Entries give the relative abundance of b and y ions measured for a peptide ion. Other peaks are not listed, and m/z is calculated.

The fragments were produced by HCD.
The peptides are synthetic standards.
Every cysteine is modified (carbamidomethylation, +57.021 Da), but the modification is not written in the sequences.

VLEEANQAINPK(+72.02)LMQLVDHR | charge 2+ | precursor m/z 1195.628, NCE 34
312.178, 100 y2+
1308.709, 43 y10+
1422.752, 28 y11+
175.119, 15 y1+
213.160, 12 b2+
1535.836, 12 y12+
898.456, 11 y7+
1606.873, 11 y13+
1011.540, 8 y8+
342.202, 6 b3+
427.205, 6 y3+
471.245, 6 b4+
855.421, 5 b8+
784.384, 5 b7+
639.357, 5 y5+
656.325, 5 b6+
526.273, 4 y4+
767.416, 4 y6+
542.282, 3 b5+
1211.656, 3 y9+
654.858, 2 y10++
768.422, 2 y12++
968.505, 2 b9+
1082.548, 1 b10+

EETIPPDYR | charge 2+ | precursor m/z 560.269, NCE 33
647.315, 100 y5+
338.182, 48 y2+
175.119, 21 y1+
259.092, 20 b2+
324.161, 18 y5++
861.446, 16 y7+
360.140, 12 b3+
550.262, 11 y4+
453.209, 5 y3+
760.399, 5 y6+
275.635, 2 y4++

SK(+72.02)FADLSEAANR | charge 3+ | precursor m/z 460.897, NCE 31
431.236, 100 y4+
560.279, 50 y5+
360.199, 48 y3+
288.155, 47 b2+
435.224, 42 b3+
175.119, 37 y1+
647.311, 25 y6+
289.162, 19 y2+
734.372, 13 b6+
506.261, 9 b4+
821.404, 3 b7+
311.148, 3 b5++
324.159, 2 y6++
547.267, 1 y10++
875.422, 1 y8+
946.459, 1 y9+
180.603, 1 y3++
280.643, 1 y5++
950.447, 1 b8+

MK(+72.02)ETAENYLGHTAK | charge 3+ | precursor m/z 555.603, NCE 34
513.278, 100 y5+
626.362, 73 y6+
332.164, 41 b2+
789.425, 29 y7+
461.206, 28 b3+
319.198, 28 y3+
147.113, 23 y1+
903.468, 23 y8+
633.291, 19 b5+
762.334, 18 b6+
562.254, 17 b4+
876.377, 16 b7+
456.257, 15 y4+
1032.511, 10 y9+
218.150, 9 y2+
1204.596, 8 y11+
1103.548, 8 y10+
313.685, 7 y6++
1039.440, 6 b8+
602.801, 5 y11++
667.323, 4 y12++
767.381, 3 y13++
395.216, 3 y7++
228.632, 3 y4++
516.759, 3 y9++
552.278, 3 y10++

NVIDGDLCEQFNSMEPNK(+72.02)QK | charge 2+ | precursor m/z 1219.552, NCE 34
686.383, 100 y5+
214.119, 50 b2+
275.171, 24 y2+
327.203, 15 b3+
815.426, 14 y6+
475.287, 14 y3+
1147.541, 12 y9+
1033.498, 12 y8+
147.113, 12 y1+
1294.610, 10 y10+
614.278, 8 b6+
946.466, 6 y7+
727.362, 6 b7+
1551.711, 6 y12+
1422.668, 5 y11+
589.330, 4 y4+
442.230, 4 b4+

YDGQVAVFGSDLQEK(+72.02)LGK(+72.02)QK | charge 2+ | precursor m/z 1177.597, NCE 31
1621.843, 100 y13+
532.309, 94 y4+
1474.775, 82 y12+
634.283, 67 b6+
464.178, 65 b4+
563.246, 47 b5+
645.393, 44 y5+
1791.949, 37 y15+
1720.912, 32 y14+
974.552, 32 y7+
279.098, 30 b2+
1215.694, 30 y9+
733.352, 29 b7+
845.509, 27 y6+
1417.753, 25 y11+
275.171, 21 y2+
475.287, 21 y3+
1102.610, 20 y8+
880.420, 16 b8+
336.119, 11 b3+
147.113, 6 y1+
1330.721, 5 y10+
811.425, 5 y13++
1139.500, 3 b11+
1509.686, 3 b14+
1891.017, 2 y16+
1010.042, 2 y17++
737.891, 1 y12++
937.441, 1 b9+
1024.473, 1 b10+
860.959, 1 y14++
1380.643, 1 b13+
1822.886, 1 b16+
1040.515, 1 b18++
1709.802, 1 b15+

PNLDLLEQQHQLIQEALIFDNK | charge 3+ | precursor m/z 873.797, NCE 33
212.103, 100 b2+
523.251, 61 y4+
261.156, 51 y2+
440.214, 43 b4+
636.335, 27 y5+
376.183, 27 y3+
325.187, 23 b3+
1190.642, 19 y10+
1077.557, 19 y9+
658.833, 18 b11++
749.419, 15 y6+
820.456, 15 y7+
1303.726, 15 y11+
949.499, 14 y8+
553.298, 14 b5+
1431.784, 13 y12+
147.113, 10 y1+
715.375, 10 b12++
900.468, 9 b15++
666.382, 8 b6+
977.505, 8 y16++
795.425, 8 b7+
935.987, 7 b16++
1090.589, 7 y18++
1204.645, 7 y20++
594.804, 6 b10++
1568.843, 6 y13+
1148.103, 6 y19++
1034.047, 6 y17++
1188.601, 6 b10+
784.925, 6 y13++
835.947, 5 b14++
1429.743, 5 b12+
771.917, 5 b13++
1542.828, 4 b13+
1261.666, 4 y21++
1051.542, 4 b9+
923.483, 4 b8+
1316.659, 3 b11+
912.984, 2 y15++
539.282, 1 y9++
1696.902, 1 y14+
595.824, 1 y10++
848.954, 1 y14++

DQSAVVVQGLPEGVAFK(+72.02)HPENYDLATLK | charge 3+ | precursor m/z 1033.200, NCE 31
1051.034, 100 y18++
501.230, 75 b5+
1136.086, 59 y20++
402.162, 50 b4+
600.299, 50 b6+
244.093, 43 b2+
1249.650, 34 y22++
1163.594, 32 y10+
1200.116, 30 y21++
1300.653, 28 y11+
1299.184, 25 y23++
545.366, 23 y5+
1107.576, 18 y19++
699.367, 17 b7+
361.245, 15 y3+
331.125, 14 b3+
884.447, 12 b9+
997.531, 9 b10+
1718.875, 8 y14+
859.941, 7 y14++
432.282, 7 y4+
260.197, 7 y2+
1500.769, 7 y12+
1348.718, 6 y24++
147.113, 6 y1+
909.475, 4 y15++
937.986, 4 y16++
827.426, 3 b8+
1066.542, 3 y9+
660.393, 3 y6+
824.422, 3 y13++
937.499, 3 y8+
823.456, 2 y7+
650.830, 2 y11++
1219.603, 2 b22++
412.232, 1 y7++
1333.658, 1 b24++
1647.838, 1 y13+
1094.584, 1 b11+
1874.965, 1 y16+
1427.753, 1 y26++

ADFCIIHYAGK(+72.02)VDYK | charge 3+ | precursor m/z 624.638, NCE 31
310.176, 100 y2+
1015.509, 66 y8+
187.071, 61 b2+
576.788, 48 y9++
852.446, 47 y7+
147.113, 44 y1+
1152.568, 38 y9+
781.409, 26 y6+
425.203, 25 y3+
524.271, 20 y4+
633.330, 19 y10++
689.872, 13 y11++
1265.652, 12 y10+
724.388, 7 y5+
508.258, 6 y8++
391.208, 5 y6++
1378.737, 5 y11+
900.935, 4 y14++
262.639, 1 y4++
362.697, 1 y5++
1020.461, 1 b8+
857.397, 1 b7+

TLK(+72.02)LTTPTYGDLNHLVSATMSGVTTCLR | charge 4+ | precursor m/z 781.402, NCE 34
175.119, 100 y1+
920.496, 83 b16++
806.419, 81 y7+
870.962, 53 b15++
215.139, 52 b2+
814.420, 44 b14++
999.531, 37 b18++
1050.055, 32 b19++
288.203, 30 y2+
325.668, 26 y5++
632.327, 17 b11++
964.012, 17 b17++
1263.647, 13 b11+
700.372, 11 b19+++

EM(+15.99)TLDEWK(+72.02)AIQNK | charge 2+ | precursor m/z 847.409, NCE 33
573.336, 100 y5+
1203.600, 86 y9+
773.452, 63 y6+
502.298, 63 y4+
261.156, 61 y2+
389.214, 57 y3+
959.531, 52 y7+
277.085, 46 b2+
1417.732, 37 y11+
1088.573, 35 y8+
378.133, 27 b3+
1316.684, 23 y10+
147.113, 20 y1+
606.244, 6 b5+
1192.519, 5 b9+
491.217, 4 b4+
921.366, 3 b7+
735.287, 3 b6+
387.229, 2 y6++

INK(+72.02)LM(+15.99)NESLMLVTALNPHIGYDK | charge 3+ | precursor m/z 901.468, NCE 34
428.250, 100 b3+
1228.632, 72 y11+
829.420, 65 y7+
1131.571, 33 b9+
482.225, 31 y4+
1327.700, 29 y12+
228.134, 29 b2+
147.113, 22 y1+
1127.584, 19 y10+
943.463, 18 y8+
1440.785, 17 y13+
1056.547, 13 y9+
1139.600, 12 b20++
595.309, 11 y5+
541.334, 11 b4+
732.367, 8 y6+